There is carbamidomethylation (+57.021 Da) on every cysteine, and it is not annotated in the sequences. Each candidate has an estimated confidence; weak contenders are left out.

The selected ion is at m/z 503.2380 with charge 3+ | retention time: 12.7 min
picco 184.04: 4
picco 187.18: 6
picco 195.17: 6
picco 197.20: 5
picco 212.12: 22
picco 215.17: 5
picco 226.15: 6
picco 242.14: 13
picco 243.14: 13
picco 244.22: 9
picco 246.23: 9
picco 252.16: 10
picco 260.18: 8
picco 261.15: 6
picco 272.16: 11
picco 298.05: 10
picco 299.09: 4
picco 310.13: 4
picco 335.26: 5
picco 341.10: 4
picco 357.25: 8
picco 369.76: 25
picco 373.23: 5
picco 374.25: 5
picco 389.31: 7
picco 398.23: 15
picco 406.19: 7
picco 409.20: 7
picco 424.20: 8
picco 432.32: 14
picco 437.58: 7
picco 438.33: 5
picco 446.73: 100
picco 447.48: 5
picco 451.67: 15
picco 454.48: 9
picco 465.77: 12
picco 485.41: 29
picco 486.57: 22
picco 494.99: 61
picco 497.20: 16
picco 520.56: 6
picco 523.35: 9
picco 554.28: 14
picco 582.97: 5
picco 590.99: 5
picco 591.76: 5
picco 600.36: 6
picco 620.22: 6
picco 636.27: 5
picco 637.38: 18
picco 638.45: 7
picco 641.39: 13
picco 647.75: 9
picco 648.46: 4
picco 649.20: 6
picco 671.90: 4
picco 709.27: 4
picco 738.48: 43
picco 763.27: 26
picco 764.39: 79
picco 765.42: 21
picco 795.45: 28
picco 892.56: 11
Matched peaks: 260.18 y4^2 | 451.67 y8^2 | 494.99 y9^2 +S | 795.45 b8 | 398.23 b8^2 | 892.56 b9 +P | 446.73 b9^2 | 373.23 y3-NH3 | 215.17 b2-H2O | 497.20 precursor-H2O^3
Peptide: TMSSLSTSPPEQSR [0.85]; alternatively anything else [0.15]
Formula: C60H102N18O25S
Calculated mass: 1506.6984 Da
Error: -4.1 ppm
Matched intensity: 30%
Bond coverage: 5 of 13
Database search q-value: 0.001
Protein match: Uncharacterized protein (Q3UE27)
Residues: 9-22
Organism: Mus musculus
Neutral mass: 1506.692 Da
Order not shown by the fragments: T1-L5, T7-S8, E11-R14

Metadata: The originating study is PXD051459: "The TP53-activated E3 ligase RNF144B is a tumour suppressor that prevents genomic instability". Sample: Mus musculus. Sample details: material: oncogene-expressing (E1A, HRas G12V) mouse embryonic fibroblasts; genotype: Rnf144b knockdown (shRNA); medium: DMEM with 10% FBS. The protease here was trypsin. Fragment spectra were generated by HCD and measured on Orbitrap Eclipse. Low-resolution MS/MS; allow 0.5 m/z on fragment masses.